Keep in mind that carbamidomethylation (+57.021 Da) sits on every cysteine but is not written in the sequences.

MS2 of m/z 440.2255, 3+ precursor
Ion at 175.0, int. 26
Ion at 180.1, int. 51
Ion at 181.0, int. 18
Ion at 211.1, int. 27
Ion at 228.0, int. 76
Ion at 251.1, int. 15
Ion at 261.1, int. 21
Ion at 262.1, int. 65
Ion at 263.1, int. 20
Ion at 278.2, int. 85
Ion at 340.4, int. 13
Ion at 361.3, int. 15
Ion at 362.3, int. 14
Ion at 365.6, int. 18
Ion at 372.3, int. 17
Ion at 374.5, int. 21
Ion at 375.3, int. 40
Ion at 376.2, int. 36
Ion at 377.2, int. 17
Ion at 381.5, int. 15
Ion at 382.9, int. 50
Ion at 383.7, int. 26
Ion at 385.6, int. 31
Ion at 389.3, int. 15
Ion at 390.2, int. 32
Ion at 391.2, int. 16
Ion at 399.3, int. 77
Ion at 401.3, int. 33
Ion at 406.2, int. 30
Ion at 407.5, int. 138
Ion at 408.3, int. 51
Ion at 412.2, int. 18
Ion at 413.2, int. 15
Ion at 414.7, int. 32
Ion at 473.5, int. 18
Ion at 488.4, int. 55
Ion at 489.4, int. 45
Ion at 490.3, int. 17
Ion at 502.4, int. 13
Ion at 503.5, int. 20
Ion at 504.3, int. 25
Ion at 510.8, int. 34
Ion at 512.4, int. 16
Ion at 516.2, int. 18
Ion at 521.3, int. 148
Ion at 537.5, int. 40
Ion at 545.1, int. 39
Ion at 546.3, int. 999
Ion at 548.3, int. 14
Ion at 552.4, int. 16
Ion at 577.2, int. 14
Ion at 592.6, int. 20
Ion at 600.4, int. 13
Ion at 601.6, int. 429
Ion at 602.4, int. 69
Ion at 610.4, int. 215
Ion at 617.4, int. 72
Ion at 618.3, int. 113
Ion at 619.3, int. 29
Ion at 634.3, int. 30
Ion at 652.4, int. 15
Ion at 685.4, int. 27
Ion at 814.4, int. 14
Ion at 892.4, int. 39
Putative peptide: VQAKEEINEMK
Reliability: confident
Could also be: -
Mods: none; Formula: C55H95N15O20S; Matched intensity: 65%; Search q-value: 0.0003; Measured neutral mass: 1317.655 Da; Order taken from the database: N8-E9, M10-K11
Ion assignments:
Ion at 175.0, int. 26 ?
Ion at 180.1, int. 51 ?
Ion at 181.0, int. 18 ?
Ion at 211.1, int. 27 b2-NH3
Ion at 228.0, int. 76 b2
Ion at 251.1, int. 15 ?
Ion at 261.1, int. 21 ?
Ion at 262.1, int. 65 ?
Ion at 263.1, int. 20 ?
Ion at 278.2, int. 85 y2
Ion at 340.4, int. 13 ?
Ion at 361.3, int. 15 ?
Ion at 362.3, int. 14 ?
Ion at 365.6, int. 18 ?
Ion at 372.3, int. 17 ?
Ion at 374.5, int. 21 ?
Ion at 375.3, int. 40 ?
Ion at 376.2, int. 36 ?
Ion at 377.2, int. 17 ?
Ion at 381.5, int. 15 ?
Ion at 382.9, int. 50 ?
Ion at 383.7, int. 26 ?
Ion at 385.6, int. 31 ?
Ion at 389.3, int. 15 ?
Ion at 390.2, int. 32 y3-NH3
Ion at 391.2, int. 16 ?
Ion at 399.3, int. 77 a4
Ion at 401.3, int. 33 ?
Ion at 406.2, int. 30 ?
Ion at 407.5, int. 138 y10^3
Ion at 408.3, int. 51 ?
Ion at 412.2, int. 18 ?
Ion at 413.2, int. 15 ?
Ion at 414.7, int. 32 ?
Ion at 473.5, int. 18 ?
Ion at 488.4, int. 55 ?
Ion at 489.4, int. 45 ?
Ion at 490.3, int. 17 ?
Ion at 502.4, int. 13 ?
Ion at 503.5, int. 20 ?
Ion at 504.3, int. 25 y4-NH3
Ion at 510.8, int. 34 y8^2
Ion at 512.4, int. 16 ?
Ion at 516.2, int. 18 ?
Ion at 521.3, int. 148 y4
Ion at 537.5, int. 40 ?
Ion at 545.1, int. 39 ?
Ion at 546.3, int. 999 y9^2
Ion at 548.3, int. 14 ?
Ion at 552.4, int. 16 ?
Ion at 577.2, int. 14 ?
Ion at 592.6, int. 20 ?
Ion at 600.4, int. 13 ?
Ion at 601.6, int. 429 y10-H2O^2
Ion at 602.4, int. 69 ?
Ion at 610.4, int. 215 y10^2
Ion at 617.4, int. 72 y5-NH3
Ion at 618.3, int. 113 ?
Ion at 619.3, int. 29 ?
Ion at 634.3, int. 30 y5
Ion at 652.4, int. 15 ?
Ion at 685.4, int. 27 b6
Ion at 814.4, int. 14 ?
Ion at 892.4, int. 39 y7

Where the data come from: The study's record names Mus musculus and Rattus norvegicus. Conditions of this sample: method: Orbitrap Elite, nanoLC-MS/MS, CID top-10, positive; genotype: wild type; treatment: affinity purification with anti-GluA1-4 antibody mix. The digest was prepared with trypsin. Fragmentation = CID. The fragment scans are low resolution (about ±0.5 m/z).